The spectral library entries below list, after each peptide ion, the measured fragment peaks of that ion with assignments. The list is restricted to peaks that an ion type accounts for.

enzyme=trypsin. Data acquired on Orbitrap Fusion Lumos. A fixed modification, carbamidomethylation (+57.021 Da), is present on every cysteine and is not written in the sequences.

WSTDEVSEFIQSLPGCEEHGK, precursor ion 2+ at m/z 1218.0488
Ion at 129.101, int. 0.039 = y1-H2O
Ion at 133.043, int. 0.040 = imm(C(cam))
Ion at 159.092, int. 0.062 = imm(W)
Ion at 274.120, int. 0.120 = b2
Ion at 341.192, int. 0.082 = y3
Ion at 470.233, int. 0.046 = y4
Ion at 599.285, int. 0.051 = y5
Ion at 710.252, int. 0.076 = internal PGCEEH
Ion at 816.316, int. 0.050 = y7
Ion at 895.367, int. 0.063 = y8-H2O
Ion at 913.382, int. 1.000 = y8
Ion at 1026.451, int. 0.074 = y9
Ion at 1113.491, int. 0.175 = y10
Ion at 1224.527, int. 0.149 = y11-NH3
Ion at 1354.643, int. 0.097 = y12
Ion at 1501.716, int. 0.074 = y13
Ion at 1717.796, int. 0.068 = y15
Assignment confidence: 99%

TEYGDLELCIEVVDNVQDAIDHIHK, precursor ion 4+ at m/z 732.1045
Ion at 102.054, int. 0.175 = imm(E)
Ion at 133.043, int. 0.569 = imm(C(cam))
Ion at 136.075, int. 0.218 = imm(Y)
Ion at 203.103, int. 0.462 = a2
Ion at 231.098, int. 0.538 = b2
Ion at 266.159, int. 0.197 = y2-H2O
Ion at 284.170, int. 0.543 = y2
Ion at 329.146, int. 0.260 = internal VDN
Ion at 336.119, int. 0.336 = internal YGD
Ion at 403.167, int. 0.338 = internal ELC
Ion at 534.314, int. 0.510 = y4
Ion at 548.197, int. 0.253 = b5-H2O
Ion at 566.210, int. 0.228 = b5
Ion at 649.343, int. 0.456 = y5
Ion at 679.292, int. 0.237 = b6
Ion at 790.330, int. 0.275 = b7-H2O
Ion at 793.389, int. 0.187 = y14-NH3++
Ion at 808.333, int. 0.795 = b7
Ion at 833.467, int. 0.313 = y7
Ion at 857.434, int. 0.176 = y15-H2O++
Ion at 903.412, int. 0.358 = b8-H2O
Ion at 921.424, int. 0.176 = b8
Ion at 948.484, int. 0.688 = y8
Ion at 1059.524, int. 0.802 = y18++
Ion at 1076.550, int. 0.765 = y9
Ion at 1081.448, int. 0.296 = b9
Ion at 1289.661, int. 0.654 = y11
Ion at 1387.654, int. 0.234 = y12-NH3
Ion at 1404.683, int. 1.000 = y12
Ion at 1503.754, int. 0.911 = y13
Ion at 1602.818, int. 0.631 = y14
Ion at 1731.859, int. 0.684 = y15
Ion at 1844.943, int. 0.419 = y16
Assignment confidence: 99%

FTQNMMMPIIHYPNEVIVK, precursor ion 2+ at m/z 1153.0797
Ion at 101.071, int. 0.142 = imm(Q)
Ion at 110.071, int. 0.079 = imm(H)
Ion at 120.081, int. 0.190 = imm(F)
Ion at 129.102, int. 0.112 = y1-H2O
Ion at 130.086, int. 0.072 = y1-NH3
Ion at 147.112, int. 0.188 = y1
Ion at 211.144, int. 0.082 = internal PI
Ion at 212.104, int. 0.084 = internal PN
Ion at 221.127, int. 0.107 = a2
Ion at 230.112, int. 0.104 = internal TQ
Ion at 243.109, int. 0.144 = internal QN
Ion at 246.091, int. 0.090 = internal NM
Ion at 246.181, int. 0.198 = y2
Ion at 249.122, int. 0.094 = b2
Ion at 301.128, int. 0.153 = internal HY
Ion at 341.144, int. 0.228 = internal PNE
Ion at 344.155, int. 0.136 = internal TQN
Ion at 359.169, int. 0.150 = b3-H2O
Ion at 359.266, int. 0.133 = y3
Ion at 374.150, int. 0.139 = internal QNM
Ion at 377.130, int. 0.112 = internal NMM
Ion at 377.181, int. 0.082 = b3
Ion at 440.213, int. 0.333 = internal PNEV
Ion at 458.334, int. 0.089 = y4
Ion at 461.286, int. 0.236 = internal PIIH
Ion at 474.196, int. 0.225 = b4-NH3
Ion at 491.221, int. 0.221 = b4
Ion at 504.207, int. 0.063 = internal YPNE
Ion at 553.299, int. 0.220 = internal PNEVI
Ion at 604.260, int. 0.065 = b5-H2O
Ion at 605.235, int. 0.185 = b5-NH3
Ion at 622.266, int. 0.299 = b5
Ion at 624.350, int. 0.394 = internal PIIHY
Ion at 652.363, int. 0.120 = internal PNEVIV
Ion at 736.283, int. 0.091 = b6-NH3
Ion at 753.308, int. 0.073 = b6
Ion at 798.471, int. 1.000 = y7
Ion at 961.532, int. 0.416 = y8
Ion at 1098.593, int. 0.341 = y9
Ion at 1211.694, int. 0.108 = y10
Ion at 1421.817, int. 0.700 = y12
Assignment confidence: 99%

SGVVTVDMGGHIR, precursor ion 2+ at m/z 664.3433
Ion at 110.071, int. 0.068 = imm(H)
Ion at 175.119, int. 0.089 = y1
Ion at 244.129, int. 0.485 = b3
Ion at 315.202, int. 0.062 = a4
Ion at 327.166, int. 0.085 = y6-NH3++
Ion at 343.196, int. 0.075 = b4
Ion at 426.237, int. 0.321 = b5-H2O
Ion at 539.304, int. 0.208 = y5
Ion at 670.347, int. 0.519 = y6
Ion at 785.372, int. 0.677 = y7
Ion at 884.439, int. 0.475 = y8
Ion at 968.462, int. 0.057 = y9-NH3
Ion at 985.486, int. 1.000 = y9
Ion at 1084.553, int. 0.403 = y10
Assignment confidence: 99%

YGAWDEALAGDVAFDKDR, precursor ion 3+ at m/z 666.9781
Ion at 136.075, int. 0.538 = imm(Y)
Ion at 157.133, int. 0.065 = internal AL-CO
Ion at 159.091, int. 0.347 = imm(W)
Ion at 175.119, int. 0.146 = y1
Ion at 185.128, int. 0.054 = internal AL
Ion at 193.097, int. 0.087 = a2
Ion at 201.086, int. 0.034 = internal EA
Ion at 221.091, int. 0.457 = b2
Ion at 230.128, int. 0.060 = internal AW-CO
Ion at 244.091, int. 0.071 = internal AGD
Ion at 245.076, int. 0.132 = internal DE
Ion at 258.123, int. 0.058 = internal AW
Ion at 292.128, int. 0.150 = b3
Ion at 302.113, int. 0.093 = internal WD
Ion at 316.113, int. 0.287 = internal DEA
Ion at 343.161, int. 0.033 = internal AGDV
Ion at 418.240, int. 0.195 = y3
Ion at 429.198, int. 0.054 = internal DEAL
Ion at 431.154, int. 0.045 = internal WDE
Ion at 450.213, int. 0.046 = a4
Ion at 478.203, int. 0.033 = b4
Ion at 502.191, int. 0.081 = internal AWDE
Ion at 511.748, int. 0.050 = y9++
Ion at 533.266, int. 0.115 = y4
Ion at 639.327, int. 0.053 = y12++
Ion at 680.333, int. 0.228 = y5
Ion at 751.372, int. 0.475 = y6
Ion at 850.442, int. 0.230 = y7
Ion at 965.466, int. 0.177 = y8
Ion at 1022.487, int. 0.737 = y9
Ion at 1093.524, int. 1.000 = y10
Ion at 1206.609, int. 0.369 = y11
Ion at 1406.692, int. 0.137 = y13
Ion at 1521.715, int. 0.266 = y14
Ion at 1835.848, int. 0.068 = y17
Assignment confidence: 99%

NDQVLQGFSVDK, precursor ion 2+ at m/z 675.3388
Ion at 101.071, int. 0.229 = imm(Q)
Ion at 120.080, int. 0.041 = imm(F)
Ion at 129.102, int. 0.063 = y1-H2O
Ion at 147.113, int. 0.093 = y1
Ion at 200.139, int. 0.065 = internal QV-CO
Ion at 202.082, int. 0.099 = a2
Ion at 212.065, int. 0.032 = b2-H2O
Ion at 213.050, int. 0.039 = b2-NH3
Ion at 228.134, int. 0.057 = internal QV
Ion at 230.076, int. 0.243 = b2
Ion at 242.150, int. 0.043 = internal LQ
Ion at 244.092, int. 0.122 = internal DQ
Ion at 244.128, int. 0.031 = y2-H2O
Ion at 262.139, int. 0.219 = y2
Ion at 292.128, int. 0.047 = internal GFS
Ion at 340.125, int. 0.085 = b3-H2O
Ion at 341.107, int. 0.182 = b3-NH3
Ion at 343.159, int. 0.064 = internal DQV
Ion at 358.135, int. 0.791 = b3
Ion at 361.206, int. 0.102 = y3
Ion at 429.206, int. 0.048 = a4
Ion at 440.178, int. 0.063 = b4-NH3
Ion at 448.239, int. 0.268 = y4
Ion at 457.203, int. 0.220 = b4
Ion at 570.283, int. 0.038 = b5
Ion at 595.308, int. 0.087 = y5
Ion at 652.329, int. 0.632 = y6
Ion at 762.376, int. 0.085 = y7-H2O
Ion at 763.362, int. 0.354 = y7-NH3
Ion at 780.387, int. 0.312 = y7
Ion at 875.460, int. 0.043 = y8-H2O
Ion at 893.470, int. 1.000 = y8
Ion at 992.540, int. 0.422 = y9
Ion at 1102.582, int. 0.094 = y10-H2O
Ion at 1120.592, int. 0.078 = y10
Assignment confidence: 99%